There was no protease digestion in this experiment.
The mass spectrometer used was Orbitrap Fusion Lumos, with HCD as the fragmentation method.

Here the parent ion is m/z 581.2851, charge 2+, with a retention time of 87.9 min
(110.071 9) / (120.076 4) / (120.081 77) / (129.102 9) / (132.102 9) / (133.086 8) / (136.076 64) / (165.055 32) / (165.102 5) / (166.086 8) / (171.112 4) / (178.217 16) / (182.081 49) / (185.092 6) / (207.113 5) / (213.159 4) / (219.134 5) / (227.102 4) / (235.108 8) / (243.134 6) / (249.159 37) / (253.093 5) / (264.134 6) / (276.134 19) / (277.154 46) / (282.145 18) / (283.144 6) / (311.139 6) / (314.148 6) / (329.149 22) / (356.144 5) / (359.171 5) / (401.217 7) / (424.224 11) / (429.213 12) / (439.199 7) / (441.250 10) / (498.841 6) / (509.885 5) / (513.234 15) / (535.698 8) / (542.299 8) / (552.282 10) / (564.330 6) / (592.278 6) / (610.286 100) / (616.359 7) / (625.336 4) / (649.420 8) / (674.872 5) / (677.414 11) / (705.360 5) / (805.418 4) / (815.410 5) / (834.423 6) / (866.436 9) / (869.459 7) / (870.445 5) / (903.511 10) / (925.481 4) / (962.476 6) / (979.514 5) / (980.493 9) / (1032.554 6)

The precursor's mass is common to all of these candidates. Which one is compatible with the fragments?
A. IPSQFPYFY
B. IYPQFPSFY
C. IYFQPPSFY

(C)

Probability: 0.99
Marked peaks: 120.081 immonium F; 136.076 immonium Y; 182.081 y1; 185.092 PS internal; 207.113 SF-CO internal; 235.108 SF internal; 249.159 a2; 264.134 PPS-H2O internal; 276.134 FQ internal; 277.154 b2; 282.145 PPS internal; 311.139 y2-H2O; 329.149 y2; 424.224 b3; 429.213 PPSF internal; 439.199 YFQ internal; 513.234 y4; 552.282 b4; 592.278 y5-H2O; 610.286 y5; 815.410 b7-H2O; 962.476 b8-H2O; 980.493 b8